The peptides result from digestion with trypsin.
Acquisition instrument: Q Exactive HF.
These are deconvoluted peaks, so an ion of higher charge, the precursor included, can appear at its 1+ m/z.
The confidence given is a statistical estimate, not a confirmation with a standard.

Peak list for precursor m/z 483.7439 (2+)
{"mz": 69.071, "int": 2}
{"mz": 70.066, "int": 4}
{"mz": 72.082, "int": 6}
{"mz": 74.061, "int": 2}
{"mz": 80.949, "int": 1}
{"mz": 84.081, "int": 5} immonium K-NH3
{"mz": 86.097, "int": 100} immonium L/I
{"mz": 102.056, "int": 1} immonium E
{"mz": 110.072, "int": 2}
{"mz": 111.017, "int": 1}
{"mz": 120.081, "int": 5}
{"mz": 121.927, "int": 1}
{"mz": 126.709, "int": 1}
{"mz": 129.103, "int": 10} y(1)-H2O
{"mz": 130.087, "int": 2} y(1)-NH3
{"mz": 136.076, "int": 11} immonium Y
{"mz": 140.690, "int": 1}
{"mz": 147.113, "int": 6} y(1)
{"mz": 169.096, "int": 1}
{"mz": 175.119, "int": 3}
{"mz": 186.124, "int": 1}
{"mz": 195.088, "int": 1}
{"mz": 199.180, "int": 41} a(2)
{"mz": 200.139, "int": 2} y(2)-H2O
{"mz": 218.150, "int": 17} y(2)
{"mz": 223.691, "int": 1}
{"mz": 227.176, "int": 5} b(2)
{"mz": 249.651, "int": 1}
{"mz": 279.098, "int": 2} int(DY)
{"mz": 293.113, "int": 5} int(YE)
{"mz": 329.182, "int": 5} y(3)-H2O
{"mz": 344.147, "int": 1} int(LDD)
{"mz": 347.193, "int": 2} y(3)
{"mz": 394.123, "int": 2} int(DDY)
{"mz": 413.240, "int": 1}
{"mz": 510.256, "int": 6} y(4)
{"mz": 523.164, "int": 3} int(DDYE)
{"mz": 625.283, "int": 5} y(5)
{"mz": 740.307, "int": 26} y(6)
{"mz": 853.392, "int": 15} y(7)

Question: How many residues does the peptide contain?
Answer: Its length is 8 residues.

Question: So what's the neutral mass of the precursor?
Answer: 965.473 Da; that is (m/z − 1.00728) times 2.

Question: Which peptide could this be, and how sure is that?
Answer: ILDDYEAK
ID confidence: confident
Other candidates: none close

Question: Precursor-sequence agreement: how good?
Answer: The theoretical value, m/z 483.7426, yields a relative error of +2.8 ppm.

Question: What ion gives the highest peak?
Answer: m/z 86.097 is due to immonium L/I, that is, the immonium ion of leucine or isoleucine.

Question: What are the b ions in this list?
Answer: b2.

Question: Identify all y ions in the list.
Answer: y1, y2, y3, y4, y5, y6 and y7.